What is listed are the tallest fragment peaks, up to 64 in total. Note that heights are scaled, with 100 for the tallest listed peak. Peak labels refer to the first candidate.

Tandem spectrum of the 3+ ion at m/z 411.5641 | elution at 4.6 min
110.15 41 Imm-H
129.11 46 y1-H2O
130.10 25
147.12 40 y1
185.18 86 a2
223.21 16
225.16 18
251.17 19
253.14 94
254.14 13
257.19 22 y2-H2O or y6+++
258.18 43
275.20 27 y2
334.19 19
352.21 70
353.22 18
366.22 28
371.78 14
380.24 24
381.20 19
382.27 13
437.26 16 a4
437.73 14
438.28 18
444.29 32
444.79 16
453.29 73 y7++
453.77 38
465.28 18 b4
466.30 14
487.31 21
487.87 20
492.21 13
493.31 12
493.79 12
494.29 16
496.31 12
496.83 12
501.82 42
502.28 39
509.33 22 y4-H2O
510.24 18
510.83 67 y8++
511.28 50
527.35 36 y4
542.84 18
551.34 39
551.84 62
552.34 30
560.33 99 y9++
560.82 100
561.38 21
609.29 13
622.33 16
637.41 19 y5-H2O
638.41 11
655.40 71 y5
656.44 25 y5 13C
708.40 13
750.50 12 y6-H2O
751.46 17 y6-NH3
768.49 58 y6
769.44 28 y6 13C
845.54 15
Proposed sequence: IVDHIKDHQK (prob. 99%)
Modifications: none; Calculated monoisotopic mass: 1231.6673 Da; Explained intensity: 41%; Backbone bonds with an ion: 8 of 9; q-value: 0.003; Source protein: Adenylate kinase (adkA, A9A5A0); Species: Nitrosopumilus maritimus; Stretches of unproven order: D7-H8

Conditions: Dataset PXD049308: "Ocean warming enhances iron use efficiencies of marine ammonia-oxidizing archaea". The sample was obtained from Nitrosopumilus maritimus SCM1. Sample details: strain: SCM1; material: whole cells; medium: trace metal clean medium with 1 mM ammonia. Digestion was done with trypsin. Instrument for these spectra: Orbitrap Fusion. Fragment masses are of low resolution, good to about 0.5 m/z.